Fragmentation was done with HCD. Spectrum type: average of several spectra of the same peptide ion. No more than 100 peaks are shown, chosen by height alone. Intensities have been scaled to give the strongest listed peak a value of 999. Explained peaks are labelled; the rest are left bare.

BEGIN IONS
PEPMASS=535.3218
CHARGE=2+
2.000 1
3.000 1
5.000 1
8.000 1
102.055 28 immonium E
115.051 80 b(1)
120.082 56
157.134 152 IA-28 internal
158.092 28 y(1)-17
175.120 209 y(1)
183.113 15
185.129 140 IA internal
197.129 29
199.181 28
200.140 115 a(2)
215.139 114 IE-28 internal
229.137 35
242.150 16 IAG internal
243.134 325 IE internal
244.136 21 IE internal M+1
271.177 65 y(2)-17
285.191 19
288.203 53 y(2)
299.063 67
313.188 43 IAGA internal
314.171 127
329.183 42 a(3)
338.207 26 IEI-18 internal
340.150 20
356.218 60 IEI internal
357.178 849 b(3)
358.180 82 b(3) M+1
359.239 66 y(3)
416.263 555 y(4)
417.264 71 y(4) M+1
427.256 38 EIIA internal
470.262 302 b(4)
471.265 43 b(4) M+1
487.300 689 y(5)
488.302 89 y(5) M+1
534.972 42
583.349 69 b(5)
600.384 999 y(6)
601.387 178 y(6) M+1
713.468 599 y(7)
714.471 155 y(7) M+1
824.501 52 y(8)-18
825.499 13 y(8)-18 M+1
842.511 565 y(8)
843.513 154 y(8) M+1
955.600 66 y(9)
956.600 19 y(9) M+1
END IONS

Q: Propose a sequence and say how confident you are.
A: (+43.01)-AIEIIAGALR
Assignment confidence: almost certain